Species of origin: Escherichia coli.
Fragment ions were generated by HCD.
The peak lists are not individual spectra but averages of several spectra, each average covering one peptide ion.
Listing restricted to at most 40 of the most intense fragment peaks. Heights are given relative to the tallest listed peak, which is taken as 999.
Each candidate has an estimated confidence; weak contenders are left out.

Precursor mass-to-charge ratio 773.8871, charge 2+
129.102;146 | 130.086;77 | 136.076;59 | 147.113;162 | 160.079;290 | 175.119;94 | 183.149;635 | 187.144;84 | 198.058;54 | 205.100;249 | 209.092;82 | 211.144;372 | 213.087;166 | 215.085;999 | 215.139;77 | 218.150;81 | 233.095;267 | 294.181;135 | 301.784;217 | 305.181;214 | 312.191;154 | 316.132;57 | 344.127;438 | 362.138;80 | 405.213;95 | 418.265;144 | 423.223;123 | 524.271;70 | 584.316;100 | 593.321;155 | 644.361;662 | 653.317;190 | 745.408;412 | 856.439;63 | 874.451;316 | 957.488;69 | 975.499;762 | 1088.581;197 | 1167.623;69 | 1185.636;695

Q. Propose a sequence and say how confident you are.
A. MTEPLTETPELSAK
Reliability: almost certain
Not ruled out: none

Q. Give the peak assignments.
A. 129.102 = y1-H2O, 130.086 = y1-NH3, 147.113 = y1, 183.149 = int(PL-CO), 187.144 = int(LT-CO), 205.100 = a2, 211.144 = int(PL), 215.085 = b2-H2O, 215.139 = int(LT), 218.150 = y2, 233.095 = b2, 294.181 = int(PLT-H2O), 305.181 = y3, 312.191 = int(PLT), 344.127 = b3-H2O, 362.138 = b3, 418.265 = y4, 584.316 = y11-H2O 2+, 593.321 = y11 2+, 644.361 = y6, 745.408 = y7, 856.439 = y8-H2O, 874.451 = y8, 957.488 = y9-H2O, 975.499 = y9, 1088.581 = y10, 1167.623 = y11-H2O, 1185.636 = y11

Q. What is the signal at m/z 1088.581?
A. The peak at m/z 1088.581 comes from y10, that is, the last 10 residues (LTETPELSAK), charge 1+.

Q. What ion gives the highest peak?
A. The identity of the m/z 215.085 peak is b2-H2O: the first 2 residues (MT), charge 1+ after loss of water.

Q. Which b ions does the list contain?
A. b2 and b3.

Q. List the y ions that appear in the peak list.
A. y1, y2, y3, y4, y6, y7, y8, y9, y10 and y11.